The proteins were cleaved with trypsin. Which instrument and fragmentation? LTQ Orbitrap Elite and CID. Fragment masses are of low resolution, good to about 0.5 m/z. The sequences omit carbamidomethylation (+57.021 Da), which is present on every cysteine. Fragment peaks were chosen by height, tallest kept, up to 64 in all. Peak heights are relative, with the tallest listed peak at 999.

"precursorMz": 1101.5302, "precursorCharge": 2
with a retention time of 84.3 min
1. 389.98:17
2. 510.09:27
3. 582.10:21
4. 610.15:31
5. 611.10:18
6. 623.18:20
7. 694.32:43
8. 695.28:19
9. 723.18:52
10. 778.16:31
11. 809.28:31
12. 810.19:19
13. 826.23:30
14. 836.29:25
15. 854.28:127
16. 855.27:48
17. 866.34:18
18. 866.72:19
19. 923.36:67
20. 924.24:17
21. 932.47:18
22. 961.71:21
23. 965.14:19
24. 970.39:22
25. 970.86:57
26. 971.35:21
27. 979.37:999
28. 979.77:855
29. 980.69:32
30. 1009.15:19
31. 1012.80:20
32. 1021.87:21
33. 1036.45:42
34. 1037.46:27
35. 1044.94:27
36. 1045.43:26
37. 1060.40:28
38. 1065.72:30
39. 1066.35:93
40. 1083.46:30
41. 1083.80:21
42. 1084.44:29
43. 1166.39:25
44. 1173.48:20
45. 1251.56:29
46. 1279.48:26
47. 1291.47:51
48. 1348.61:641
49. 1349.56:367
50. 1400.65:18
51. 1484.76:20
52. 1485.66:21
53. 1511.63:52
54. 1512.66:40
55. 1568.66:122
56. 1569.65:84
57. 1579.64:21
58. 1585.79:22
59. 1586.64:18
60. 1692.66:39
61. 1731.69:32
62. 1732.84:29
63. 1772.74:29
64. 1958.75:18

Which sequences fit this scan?
LMPEYGYPSQINDALTAYR
Estimated confidence: 0.99

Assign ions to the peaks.
510.09	y4+
623.18	y5+
694.32	y6+
695.28	y6+ isotope
809.28	y7+
810.19	y7+ isotope
826.23	a7+
836.29	b7-H2O+
854.28	b7+
855.27	b7+ isotope
970.39	y17-H2O++
979.37	y17++
1036.45	y9+
1037.46	y9+ isotope
1044.94	y18++
1166.39	b10+
1279.48	b11+
1348.61	y12+
1349.56	y12+ isotope
1511.63	y13+
1512.66	y13+ isotope
1568.66	y14+
1569.65	y14+ isotope
1579.64	b14+
1692.66	b15+
1731.69	y15+
1732.84	y15+ isotope